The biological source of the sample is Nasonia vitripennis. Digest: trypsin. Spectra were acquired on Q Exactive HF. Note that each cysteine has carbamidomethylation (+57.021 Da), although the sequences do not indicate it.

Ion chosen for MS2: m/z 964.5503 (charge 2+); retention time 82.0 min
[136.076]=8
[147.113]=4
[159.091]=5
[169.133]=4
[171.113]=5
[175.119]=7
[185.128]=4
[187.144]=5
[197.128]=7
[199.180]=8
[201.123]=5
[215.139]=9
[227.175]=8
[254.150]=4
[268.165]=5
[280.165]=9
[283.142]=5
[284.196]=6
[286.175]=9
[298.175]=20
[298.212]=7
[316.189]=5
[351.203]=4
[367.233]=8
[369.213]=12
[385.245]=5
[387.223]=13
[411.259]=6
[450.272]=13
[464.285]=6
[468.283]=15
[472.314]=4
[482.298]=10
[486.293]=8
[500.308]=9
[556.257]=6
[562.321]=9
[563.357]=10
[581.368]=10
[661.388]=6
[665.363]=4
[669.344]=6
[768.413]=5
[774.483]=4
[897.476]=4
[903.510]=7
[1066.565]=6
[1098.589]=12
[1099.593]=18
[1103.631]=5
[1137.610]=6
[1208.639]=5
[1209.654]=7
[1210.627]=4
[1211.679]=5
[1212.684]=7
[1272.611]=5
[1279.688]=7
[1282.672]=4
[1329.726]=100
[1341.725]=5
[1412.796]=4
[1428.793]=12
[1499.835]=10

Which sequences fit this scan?
#1 LTTIAVPESLEIVTASGVK (confident)

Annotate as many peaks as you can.
m/z 147.113: y1
m/z 171.113: int(AV)
m/z 185.128: int(IA)
m/z 187.144: a2
m/z 197.128: b2-H2O
m/z 201.123: int(SL)
m/z 215.139: b2
m/z 268.165: int(AVP)
m/z 284.196: int(IAV)
m/z 286.175: y3-NH3
m/z 298.175: b3-H2O
m/z 316.189: b3
m/z 385.245: int(TIAV)
m/z 387.223: int(TTIA)
m/z 411.259: b4-H2O
m/z 472.314: a5
m/z 482.298: b5-H2O
m/z 500.308: b5
m/z 562.321: y6
m/z 581.368: b6-H2O
m/z 661.388: y7
m/z 665.363: y13(2+)
m/z 669.344: int(PESLEI)
m/z 903.510: y9
m/z 1103.631: y11
m/z 1329.726: y13
m/z 1428.793: y14
m/z 1499.835: y15

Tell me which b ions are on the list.
b2, b3 and b5.

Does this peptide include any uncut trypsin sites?
None present.

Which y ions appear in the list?
y1, y6, y7, y9, y11, y13, y14 and y15.

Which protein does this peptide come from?
Titin (A0A7M7QQV0), residues 11405 to 11423; it is shared, with other genes numbering 3.